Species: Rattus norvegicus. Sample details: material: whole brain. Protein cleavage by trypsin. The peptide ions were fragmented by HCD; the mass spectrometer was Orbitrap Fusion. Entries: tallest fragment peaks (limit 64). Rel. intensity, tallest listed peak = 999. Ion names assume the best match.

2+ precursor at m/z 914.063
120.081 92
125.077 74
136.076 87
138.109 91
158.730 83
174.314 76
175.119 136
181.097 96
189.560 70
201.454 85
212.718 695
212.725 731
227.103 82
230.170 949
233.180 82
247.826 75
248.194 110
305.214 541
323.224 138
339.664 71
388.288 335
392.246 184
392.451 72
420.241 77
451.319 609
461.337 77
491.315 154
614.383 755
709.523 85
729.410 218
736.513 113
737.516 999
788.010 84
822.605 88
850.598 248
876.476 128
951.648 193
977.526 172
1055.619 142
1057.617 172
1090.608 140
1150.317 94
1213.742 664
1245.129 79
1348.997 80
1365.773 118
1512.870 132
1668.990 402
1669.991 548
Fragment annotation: 737.516 (b1), 614.383 (y2), 1213.742 (b5), 451.319 (y1), 305.214 (intact tag), 850.598 (b2), 729.410 (y3), 951.648 (b3), 977.526 (y5), 1090.608 (y6), 876.476 (y4), 120.081 (immonium F), 822.605 (a2), 136.076 (immonium Y), 709.523 (a1)
Candidate: [TMTpro]-K[TMTpro]LTFDYK[TMTpro] (0.99)
Modified residues: a TMTpro tag on the N-terminus, a TMTpro tag on K1 and a TMTpro tag on K7; Elemental formula: C68[13C]21H142N12[15N]6O21; Calculated monoisotopic mass: 1826.1124 Da; Share of listed intensity explained: 44%; Cleavages seen: 6 of 6